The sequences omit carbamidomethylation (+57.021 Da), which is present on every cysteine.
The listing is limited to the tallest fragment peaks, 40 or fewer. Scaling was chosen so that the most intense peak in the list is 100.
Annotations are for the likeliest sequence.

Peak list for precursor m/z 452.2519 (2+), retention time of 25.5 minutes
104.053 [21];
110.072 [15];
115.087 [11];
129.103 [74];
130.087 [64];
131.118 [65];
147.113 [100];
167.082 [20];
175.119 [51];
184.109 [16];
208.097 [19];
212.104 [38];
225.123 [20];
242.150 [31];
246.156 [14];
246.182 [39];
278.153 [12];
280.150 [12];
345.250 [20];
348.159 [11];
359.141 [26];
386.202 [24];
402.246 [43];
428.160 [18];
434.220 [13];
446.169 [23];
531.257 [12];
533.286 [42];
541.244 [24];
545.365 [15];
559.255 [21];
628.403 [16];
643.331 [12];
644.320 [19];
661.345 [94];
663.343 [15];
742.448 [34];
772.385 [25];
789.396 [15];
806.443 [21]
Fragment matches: 104.053 imm(M), 129.103 y1-H2O, 130.087 y1-NH3, 147.113 y1, 184.109 a2, 212.104 b2, 246.182 y2, 345.250 y3, 348.159 internal M(+15.99)SI, 359.141 b3, 428.160 b4-H2O, 446.169 b4, 531.257 a5, 541.244 b5-H2O, 545.365 y5, 559.255 b5, 628.403 y6-CH4SO, 742.448 y7-CH4SO, 806.443 y7
Candidate: PNM(+15.99)SIVVK
Confidence: very high, 99%
Alternative assignments: none found
Chemical formula: C39H70N10O12S; Error: -0.3 ppm; Backbone bonds with an ion: 7 of 7; Order not shown by the fragments: none

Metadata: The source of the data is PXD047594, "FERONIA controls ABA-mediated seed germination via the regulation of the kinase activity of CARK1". Sample origin: Arabidopsis thaliana. Sample conditions: material: immunoprecipitated protein; extract: immunoprecipitation, tryptic digest. For digestion, trypsin was used. Instrument: Q Exactive HF (fragmentation by HCD).